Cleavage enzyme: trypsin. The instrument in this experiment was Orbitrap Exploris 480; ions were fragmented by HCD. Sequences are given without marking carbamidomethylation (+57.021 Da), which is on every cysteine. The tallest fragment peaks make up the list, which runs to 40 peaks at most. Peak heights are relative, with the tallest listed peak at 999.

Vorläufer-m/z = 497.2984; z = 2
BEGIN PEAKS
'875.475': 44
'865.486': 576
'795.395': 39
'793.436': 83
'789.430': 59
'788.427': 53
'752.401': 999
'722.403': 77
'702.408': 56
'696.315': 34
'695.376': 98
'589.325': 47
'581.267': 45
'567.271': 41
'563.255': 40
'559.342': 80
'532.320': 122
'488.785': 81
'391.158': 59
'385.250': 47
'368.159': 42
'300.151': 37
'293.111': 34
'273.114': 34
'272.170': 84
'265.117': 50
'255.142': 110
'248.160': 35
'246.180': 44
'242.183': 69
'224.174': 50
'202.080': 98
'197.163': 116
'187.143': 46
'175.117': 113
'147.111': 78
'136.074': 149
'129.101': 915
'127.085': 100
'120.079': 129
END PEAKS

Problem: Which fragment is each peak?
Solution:
ion	m/z
y_1 +R	175.117
y_2 +P	272.170
y_3 +L	385.250
y_4 +F	532.320
y_5 +Y	695.376
y_6 +G	752.401
y_7 +L	865.486
b_2 +KL	242.183
y_2-NH3	255.142
b_2-H2O	224.174
parent-NH3^2+	488.785
internal GYF	368.159
F immonium	120.079
Y immonium	136.074

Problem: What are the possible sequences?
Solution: KLGYFLPR
Assignment confidence: 99%

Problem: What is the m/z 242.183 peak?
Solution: m/z 242.183 is labelled b_2, which refers to the first 2 residues (KL), charge 1+.